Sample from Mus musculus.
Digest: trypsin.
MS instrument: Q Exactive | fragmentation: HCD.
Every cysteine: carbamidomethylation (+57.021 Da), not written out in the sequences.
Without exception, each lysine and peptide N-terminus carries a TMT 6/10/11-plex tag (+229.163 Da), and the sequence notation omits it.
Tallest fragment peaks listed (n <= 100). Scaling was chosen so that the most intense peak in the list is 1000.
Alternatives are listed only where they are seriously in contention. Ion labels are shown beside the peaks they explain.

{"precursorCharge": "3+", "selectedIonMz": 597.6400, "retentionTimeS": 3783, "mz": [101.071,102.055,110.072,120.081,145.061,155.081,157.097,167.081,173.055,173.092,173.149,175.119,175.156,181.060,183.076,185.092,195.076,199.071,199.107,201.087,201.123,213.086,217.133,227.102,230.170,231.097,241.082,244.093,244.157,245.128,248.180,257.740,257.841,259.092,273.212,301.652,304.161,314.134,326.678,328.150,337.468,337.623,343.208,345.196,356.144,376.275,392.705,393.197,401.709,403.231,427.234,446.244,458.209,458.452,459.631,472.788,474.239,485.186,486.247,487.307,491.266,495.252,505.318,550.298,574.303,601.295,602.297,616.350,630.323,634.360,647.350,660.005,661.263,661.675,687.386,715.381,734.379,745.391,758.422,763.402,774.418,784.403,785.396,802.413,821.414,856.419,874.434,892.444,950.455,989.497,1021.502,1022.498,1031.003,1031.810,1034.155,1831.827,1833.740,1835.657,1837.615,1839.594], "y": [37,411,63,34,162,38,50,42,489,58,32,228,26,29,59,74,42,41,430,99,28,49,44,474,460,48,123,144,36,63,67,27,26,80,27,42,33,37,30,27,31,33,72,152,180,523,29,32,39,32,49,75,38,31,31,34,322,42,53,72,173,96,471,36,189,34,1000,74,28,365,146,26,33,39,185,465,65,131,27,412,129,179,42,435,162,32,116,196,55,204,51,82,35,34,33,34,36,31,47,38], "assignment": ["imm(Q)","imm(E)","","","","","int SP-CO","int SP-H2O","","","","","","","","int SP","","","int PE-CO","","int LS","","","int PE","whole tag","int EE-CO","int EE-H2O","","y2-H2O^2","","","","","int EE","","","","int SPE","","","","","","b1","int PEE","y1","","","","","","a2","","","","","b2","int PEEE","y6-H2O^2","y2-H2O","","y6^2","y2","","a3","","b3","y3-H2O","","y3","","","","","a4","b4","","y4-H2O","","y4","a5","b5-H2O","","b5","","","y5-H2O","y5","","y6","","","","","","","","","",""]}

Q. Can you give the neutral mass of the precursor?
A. 1789.898 Da; that is (m/z − 1.00728) times 3.

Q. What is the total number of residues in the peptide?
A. It contains 11 residues.

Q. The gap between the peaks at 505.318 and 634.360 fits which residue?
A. The residue mass of glutamate (E) is 129.043, which matches the gap of 129.042.

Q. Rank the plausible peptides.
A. DEQLSPEEEEK (very high)

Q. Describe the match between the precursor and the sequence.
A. m/z (calc) = 597.6402; error = -0.3 ppm.